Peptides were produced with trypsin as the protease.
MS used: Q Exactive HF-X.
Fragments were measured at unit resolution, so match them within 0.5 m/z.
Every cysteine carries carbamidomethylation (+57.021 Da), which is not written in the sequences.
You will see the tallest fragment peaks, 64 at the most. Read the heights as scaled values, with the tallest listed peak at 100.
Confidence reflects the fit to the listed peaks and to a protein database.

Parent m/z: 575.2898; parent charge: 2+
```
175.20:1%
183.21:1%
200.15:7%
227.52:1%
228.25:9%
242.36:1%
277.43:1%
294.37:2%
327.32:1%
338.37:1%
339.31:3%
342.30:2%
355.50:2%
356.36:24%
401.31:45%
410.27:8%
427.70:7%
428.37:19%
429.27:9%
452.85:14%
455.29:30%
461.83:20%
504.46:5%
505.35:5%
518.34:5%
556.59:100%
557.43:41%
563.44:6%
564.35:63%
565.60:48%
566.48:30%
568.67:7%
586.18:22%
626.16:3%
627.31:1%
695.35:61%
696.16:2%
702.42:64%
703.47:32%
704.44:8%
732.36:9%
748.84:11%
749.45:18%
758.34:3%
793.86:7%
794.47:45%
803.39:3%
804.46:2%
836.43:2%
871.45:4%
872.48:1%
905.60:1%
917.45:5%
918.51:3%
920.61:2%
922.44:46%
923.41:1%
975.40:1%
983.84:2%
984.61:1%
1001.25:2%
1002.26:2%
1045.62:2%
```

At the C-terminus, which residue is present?
Arginine, R.

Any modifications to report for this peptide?
Negative.

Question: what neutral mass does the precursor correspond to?
M = (m/z − 1.00728) × 2 = 1148.565 Da.

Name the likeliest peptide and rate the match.
NLQVMYPER
Chance of being right: 99%
Competing matches: -

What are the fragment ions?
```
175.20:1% y1
183.21:1% unknown
200.15:7% a2
227.52:1% unknown
228.25:9% b2
242.36:1% unknown
277.43:1% unknown
294.37:2% unknown
327.32:1% unknown
338.37:1% unknown
339.31:3% b3-NH3
342.30:2% unknown
355.50:2% unknown
356.36:24% b3
401.31:45% y3
410.27:8% unknown
427.70:7% unknown
428.37:19% unknown
429.27:9% unknown
452.85:14% y7-H2O++
455.29:30% b4
461.83:20% y7++
504.46:5% unknown
505.35:5% unknown
518.34:5% y8++
556.59:100% unknown
557.43:41% unknown
563.44:6% unknown
564.35:63% y4
565.60:48% unknown
566.48:30% unknown
568.67:7% unknown
586.18:22% unknown
626.16:3% unknown
627.31:1% unknown
695.35:61% y5
696.16:2% y5 isotope
702.42:64% unknown
703.47:32% unknown
704.44:8% unknown
732.36:9% b6-NH3
748.84:11% unknown
749.45:18% b6
758.34:3% unknown
793.86:7% unknown
794.47:45% y6
803.39:3% unknown
804.46:2% unknown
836.43:2% unknown
871.45:4% unknown
872.48:1% unknown
905.60:1% unknown
917.45:5% unknown
918.51:3% unknown
920.61:2% unknown
922.44:46% y7
923.41:1% y7 isotope
975.40:1% unknown
983.84:2% unknown
984.61:1% unknown
1001.25:2% unknown
1002.26:2% unknown
1045.62:2% unknown
```

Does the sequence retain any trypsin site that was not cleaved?
No site was missed.

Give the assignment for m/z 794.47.
Ion y6 is the peak at m/z 794.47: the last 6 residues (VMYPER), charge 1+.

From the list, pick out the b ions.
b2, b3, b4 and b6.